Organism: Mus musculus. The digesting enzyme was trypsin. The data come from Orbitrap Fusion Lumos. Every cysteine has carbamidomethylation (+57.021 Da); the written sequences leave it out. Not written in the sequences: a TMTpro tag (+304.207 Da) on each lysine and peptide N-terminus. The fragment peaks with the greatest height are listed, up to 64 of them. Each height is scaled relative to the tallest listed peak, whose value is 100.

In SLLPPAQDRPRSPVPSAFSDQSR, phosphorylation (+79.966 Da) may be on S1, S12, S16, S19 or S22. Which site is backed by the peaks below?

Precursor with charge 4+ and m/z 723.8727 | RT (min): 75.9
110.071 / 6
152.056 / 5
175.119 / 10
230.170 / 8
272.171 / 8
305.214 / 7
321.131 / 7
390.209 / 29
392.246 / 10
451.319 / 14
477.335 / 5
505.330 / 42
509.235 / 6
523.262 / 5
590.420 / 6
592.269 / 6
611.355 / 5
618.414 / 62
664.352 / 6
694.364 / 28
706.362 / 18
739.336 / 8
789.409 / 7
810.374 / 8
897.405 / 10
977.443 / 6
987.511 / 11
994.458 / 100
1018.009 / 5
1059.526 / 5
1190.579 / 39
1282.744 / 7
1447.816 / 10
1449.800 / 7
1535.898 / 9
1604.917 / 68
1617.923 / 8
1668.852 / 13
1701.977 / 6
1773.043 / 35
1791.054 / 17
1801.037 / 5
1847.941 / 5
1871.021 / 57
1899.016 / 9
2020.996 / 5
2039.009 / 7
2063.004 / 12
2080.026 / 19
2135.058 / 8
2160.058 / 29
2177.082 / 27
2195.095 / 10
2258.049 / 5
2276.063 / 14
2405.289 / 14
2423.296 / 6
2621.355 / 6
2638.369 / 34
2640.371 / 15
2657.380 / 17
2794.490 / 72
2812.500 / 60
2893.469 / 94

What is seen for y8 at 897.405, y9 at 994.458 and y11 at 1190.579 fits S12 and does not fit S16. Ion(s) y8 at 897.405, y9 at 994.458 and y11 at 1190.579: match for S12, no match for S19. The evidence from y3 at 390.209, y9 at 994.458 and y11 at 1190.579 fits S12 and not S22. The site is S12: SLLPPAQDRPRS(+79.97)PVPSAFSDQSR.

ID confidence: high, 99%
Annotated peaks: 994.458 y9, 1604.917 b12-H3PO4, 618.414 b3, 1871.021 a14, 505.330 b2, 1190.579 y11, 390.209 y3, 2177.082 y20-H3PO4, 2080.026 y19-H3PO4, 2405.289 b20-H3PO4, 1668.852 y15-H3PO4, 175.119 y1, 392.246 b1, 897.405 y8, 1899.016 b14, 1535.898 b11, 810.374 y7, 739.336 y6, 305.214 whole tag, 1282.744 b9, 1701.977 b13-H3PO4, 592.269 y5, 590.420 a3, 509.235 int PPAQD, 477.335 a2, 2258.049 y20-NH3, 1801.037 b14-H3PO4